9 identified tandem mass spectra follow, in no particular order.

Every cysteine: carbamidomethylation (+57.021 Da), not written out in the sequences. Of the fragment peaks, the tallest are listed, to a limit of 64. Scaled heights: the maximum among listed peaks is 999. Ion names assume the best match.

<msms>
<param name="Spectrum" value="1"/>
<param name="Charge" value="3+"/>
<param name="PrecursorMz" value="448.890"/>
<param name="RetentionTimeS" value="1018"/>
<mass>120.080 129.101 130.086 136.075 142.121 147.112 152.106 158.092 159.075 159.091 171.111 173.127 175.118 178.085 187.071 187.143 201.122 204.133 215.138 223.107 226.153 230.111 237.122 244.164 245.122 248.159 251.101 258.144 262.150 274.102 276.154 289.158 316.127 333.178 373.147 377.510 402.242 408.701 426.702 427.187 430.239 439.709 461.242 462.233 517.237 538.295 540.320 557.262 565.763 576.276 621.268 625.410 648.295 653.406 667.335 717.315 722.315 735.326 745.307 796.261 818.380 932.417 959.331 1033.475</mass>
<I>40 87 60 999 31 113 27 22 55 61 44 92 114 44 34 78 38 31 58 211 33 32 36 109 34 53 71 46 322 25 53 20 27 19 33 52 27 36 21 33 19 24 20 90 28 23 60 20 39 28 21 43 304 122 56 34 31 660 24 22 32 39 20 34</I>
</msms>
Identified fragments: Imm-F at 120.080, y1-H2O at 129.101, y1-NH3 at 130.086, y1 at 147.112, a2 at 187.143, y2 at 204.133, b2 at 215.138, y3 at 333.178, y10+++ at 377.510, y9++ at 517.237, y5 at 557.262, y10++ at 565.763, y7 at 818.380, y8 at 932.417, y9 at 1033.475
Best hit: LTPTNFNSHEGK
Confidence: 90%

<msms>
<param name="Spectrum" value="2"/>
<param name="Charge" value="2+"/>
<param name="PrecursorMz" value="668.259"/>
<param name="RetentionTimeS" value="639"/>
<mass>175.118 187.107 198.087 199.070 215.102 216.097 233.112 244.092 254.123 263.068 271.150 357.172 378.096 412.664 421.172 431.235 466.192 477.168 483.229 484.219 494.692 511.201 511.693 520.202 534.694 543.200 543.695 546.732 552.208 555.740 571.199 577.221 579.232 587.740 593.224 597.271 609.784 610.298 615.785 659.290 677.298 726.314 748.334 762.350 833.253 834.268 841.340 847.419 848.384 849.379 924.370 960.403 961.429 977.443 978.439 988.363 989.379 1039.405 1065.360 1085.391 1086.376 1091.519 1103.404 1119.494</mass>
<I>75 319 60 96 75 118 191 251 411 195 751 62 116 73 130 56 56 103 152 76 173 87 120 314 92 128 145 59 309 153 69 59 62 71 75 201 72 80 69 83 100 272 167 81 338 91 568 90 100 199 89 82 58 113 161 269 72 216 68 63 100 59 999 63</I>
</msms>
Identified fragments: y2-H2O at 215.102, NE-CO internal at 216.097, y2 at 233.112, NE internal at 244.092, b2-NH3 at 254.123, DM[+15.9949] internal at 263.068, b2 at 271.150, DM[+15.9949]D internal at 378.096, b7-NH3++ at 412.664, b7++ at 421.172, y4-H2O at 477.168, b4 at 483.229, b8++ at 494.692, b9-H2O++ at 543.200, b9-NH3++ at 543.695, b9++ at 552.208, PDNED internal at 571.199, b10-NH3++ at 593.224, b5 at 597.271, b6 at 726.314, b7 at 841.340, b8-CH4SO at 924.370, b8 at 988.363, b9-CH4SO at 1039.405, y9 at 1065.360, b9-H2O at 1085.391, b9-NH3 at 1086.376, b9 at 1103.404
Best hit: NRPDNEDM[+15.9949]DVD
Confidence: 99%

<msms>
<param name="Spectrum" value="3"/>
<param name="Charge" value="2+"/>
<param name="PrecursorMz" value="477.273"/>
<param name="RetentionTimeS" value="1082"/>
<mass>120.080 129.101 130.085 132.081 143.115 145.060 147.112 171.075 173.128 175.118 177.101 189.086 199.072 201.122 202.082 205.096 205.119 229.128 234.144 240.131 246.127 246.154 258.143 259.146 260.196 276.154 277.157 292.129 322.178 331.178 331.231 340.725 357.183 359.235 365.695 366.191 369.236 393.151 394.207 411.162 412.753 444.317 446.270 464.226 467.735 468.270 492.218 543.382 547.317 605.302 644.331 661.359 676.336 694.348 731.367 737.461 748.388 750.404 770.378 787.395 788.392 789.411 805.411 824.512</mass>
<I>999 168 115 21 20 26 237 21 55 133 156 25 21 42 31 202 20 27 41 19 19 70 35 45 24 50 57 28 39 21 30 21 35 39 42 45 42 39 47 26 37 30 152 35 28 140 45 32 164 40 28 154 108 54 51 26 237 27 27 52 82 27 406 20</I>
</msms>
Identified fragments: y1-H2O at 129.101, y1-NH3 at 130.085, y1 at 147.112, a2 at 189.086, b2-H2O at 199.072, y2 at 260.196, y3 at 331.231, y6++ at 340.725, y7++ at 369.236, b4-H2O at 393.151, b4 at 411.162, y8++ at 412.753, y4 at 444.317, p-H2O++ at 468.270, b5-H2O at 492.218, y5 at 543.382, b6-H2O at 605.302, b7-H2O at 676.336, b7 at 694.348, y7 at 737.461, b8-H2O at 789.411
Best hit: ESGHVLAIK
Confidence: 99%

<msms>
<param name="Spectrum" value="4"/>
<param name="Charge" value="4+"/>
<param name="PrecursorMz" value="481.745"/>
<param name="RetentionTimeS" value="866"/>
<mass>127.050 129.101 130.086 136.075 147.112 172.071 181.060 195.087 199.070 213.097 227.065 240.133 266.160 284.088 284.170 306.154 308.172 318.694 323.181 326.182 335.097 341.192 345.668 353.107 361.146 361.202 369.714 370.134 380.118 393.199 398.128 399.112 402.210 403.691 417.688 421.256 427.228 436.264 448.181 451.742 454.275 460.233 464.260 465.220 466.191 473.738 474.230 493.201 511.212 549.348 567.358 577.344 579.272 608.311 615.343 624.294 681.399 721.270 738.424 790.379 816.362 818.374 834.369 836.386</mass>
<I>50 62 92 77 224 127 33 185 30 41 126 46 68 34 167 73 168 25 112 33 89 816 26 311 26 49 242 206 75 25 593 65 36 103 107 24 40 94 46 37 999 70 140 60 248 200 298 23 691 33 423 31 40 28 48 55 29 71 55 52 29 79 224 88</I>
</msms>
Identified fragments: y1-H2O at 129.101, y1-NH3 at 130.086, Imm-Y at 136.075, y1 at 147.112, y5++ at 308.172, b6++ at 345.668, b7++ at 402.210, b8++ at 451.742, y5 at 615.343
Best hit: HLNHSTIVYEDPNKEK
Confidence: 90%

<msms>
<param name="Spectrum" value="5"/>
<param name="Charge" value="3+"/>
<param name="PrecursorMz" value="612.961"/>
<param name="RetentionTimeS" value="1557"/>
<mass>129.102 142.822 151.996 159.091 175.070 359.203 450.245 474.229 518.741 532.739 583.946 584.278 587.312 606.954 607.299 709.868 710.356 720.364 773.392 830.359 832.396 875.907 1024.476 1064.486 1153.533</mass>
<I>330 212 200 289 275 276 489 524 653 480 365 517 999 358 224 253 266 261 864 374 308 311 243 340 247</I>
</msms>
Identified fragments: Imm-W at 159.091, b2 at 175.070, y3 at 359.203, y4 at 474.229, b10++ at 532.739, y15+++ at 583.946, y15+++ 13C at 584.278, y5 at 587.312, p-H2O+++ at 606.954, y12++ at 709.868, y6 at 773.392, b8 at 830.359
Best hit: SSEDSRPAPHWLDSPR
Confidence: 90%

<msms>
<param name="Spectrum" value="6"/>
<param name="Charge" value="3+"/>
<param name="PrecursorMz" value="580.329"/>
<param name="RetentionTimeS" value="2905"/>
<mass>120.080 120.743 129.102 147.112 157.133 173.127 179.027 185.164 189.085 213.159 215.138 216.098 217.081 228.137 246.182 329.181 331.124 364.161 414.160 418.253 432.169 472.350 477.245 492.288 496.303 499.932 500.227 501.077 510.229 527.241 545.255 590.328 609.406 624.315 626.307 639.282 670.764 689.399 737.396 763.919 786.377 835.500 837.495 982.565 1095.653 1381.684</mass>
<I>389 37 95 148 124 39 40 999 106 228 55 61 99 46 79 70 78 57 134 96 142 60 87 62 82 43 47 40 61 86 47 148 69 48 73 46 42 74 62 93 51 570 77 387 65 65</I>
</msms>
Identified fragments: Imm-F at 120.080, y1-H2O at 129.102, y1 at 147.112, a2 at 185.164, SE-CO internal at 189.085, b2 at 213.159, TL internal at 215.138, NT internal at 216.098, SE internal at 217.081, y2 at 246.182, NTL internal at 329.181, SEN internal at 331.124, PEH internal at 364.161, y7++ at 418.253, SENT internal at 432.169, y4 at 472.350, PEHL internal at 477.245, PEHLI internal at 590.328, y5 at 609.406, b6-H2O at 626.307, PEHLIV internal at 689.399, y13++ at 763.919, y7 at 835.500, y8 at 982.565, y9 at 1095.653
Best hit: LVSENTLFPEHLIVK
Confidence: 99%

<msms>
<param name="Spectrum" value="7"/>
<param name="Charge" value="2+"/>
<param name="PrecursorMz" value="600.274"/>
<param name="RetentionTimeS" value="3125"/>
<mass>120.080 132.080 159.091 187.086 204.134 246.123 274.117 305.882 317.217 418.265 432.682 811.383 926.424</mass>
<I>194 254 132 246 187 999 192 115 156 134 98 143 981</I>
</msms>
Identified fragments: Imm-F at 120.080, Imm-W at 159.091, y2 at 204.134, a2 at 246.123, b2 at 274.117, y3 at 317.217, y4 at 418.265, y8 at 926.424
Best hit: SWDDFMTLGK
Confidence: 90%

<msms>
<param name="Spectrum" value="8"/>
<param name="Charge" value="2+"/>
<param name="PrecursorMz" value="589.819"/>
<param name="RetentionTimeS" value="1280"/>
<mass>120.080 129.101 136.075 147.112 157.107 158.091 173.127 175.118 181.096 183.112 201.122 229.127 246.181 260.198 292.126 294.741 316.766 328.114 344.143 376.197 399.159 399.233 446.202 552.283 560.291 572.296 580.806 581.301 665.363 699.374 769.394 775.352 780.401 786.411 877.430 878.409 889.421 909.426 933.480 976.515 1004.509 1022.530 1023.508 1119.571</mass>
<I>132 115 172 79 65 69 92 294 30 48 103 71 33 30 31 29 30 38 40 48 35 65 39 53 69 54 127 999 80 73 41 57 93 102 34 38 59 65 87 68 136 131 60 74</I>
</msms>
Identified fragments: Imm-F at 120.080, y1-H2O at 157.107, y1-NH3 at 158.091, y1 at 175.118, y2-NH3 at 229.127, y3-NH3 at 376.197, b3 at 399.233, p-H2O++ at 580.806, p-NH3++ at 581.301, b6 at 699.374, b7-NH3 at 769.394, y7 at 780.401, b7 at 786.411, y8 at 909.426, b8 at 933.480, a9 at 976.515, b9 at 1004.509, y9 at 1022.530
Best hit: RLENSVSFAR
Confidence: 90%
Next best: RLEADYQKR (confidence 5%)

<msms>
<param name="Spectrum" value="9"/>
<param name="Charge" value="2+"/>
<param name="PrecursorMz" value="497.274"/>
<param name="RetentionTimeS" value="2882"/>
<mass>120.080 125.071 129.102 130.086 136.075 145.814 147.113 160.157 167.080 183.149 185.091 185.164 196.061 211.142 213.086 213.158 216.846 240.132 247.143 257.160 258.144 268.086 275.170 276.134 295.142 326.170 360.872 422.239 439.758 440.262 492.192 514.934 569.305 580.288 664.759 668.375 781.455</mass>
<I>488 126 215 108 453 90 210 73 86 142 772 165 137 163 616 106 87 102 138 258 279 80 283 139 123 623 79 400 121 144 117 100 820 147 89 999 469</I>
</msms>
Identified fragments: Imm-F at 120.080, y1-H2O at 129.102, y1-NH3 at 130.086, y1 at 147.113, PL-CO internal at 183.149, a2 at 185.091, LV-CO internal at 185.164, PL internal at 211.142, b2 at 213.086, LV internal at 213.158, VF internal at 247.143, y2-H2O at 257.160, y2-NH3 at 258.144, y2 at 275.170, FQ internal at 276.134, FF internal at 295.142, b3 at 326.170, y3 at 422.239, y7++ at 439.758, y4 at 569.305, y5 at 668.375, y6 at 781.455
Best hit: DPLVFFQK
Confidence: 99%

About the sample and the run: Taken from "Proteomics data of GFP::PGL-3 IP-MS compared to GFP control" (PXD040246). Sample species: Caenorhabditis elegans. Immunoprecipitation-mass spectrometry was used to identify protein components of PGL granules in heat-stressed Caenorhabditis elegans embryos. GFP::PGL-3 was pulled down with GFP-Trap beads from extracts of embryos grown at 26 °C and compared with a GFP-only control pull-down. Sample details: material: embryos; treatment: heat stress (26 °C); extract: GFP-Trap immunoprecipitation. Digestion protease: trypsin. How were the spectra acquired? On Orbitrap Exploris 480, using HCD.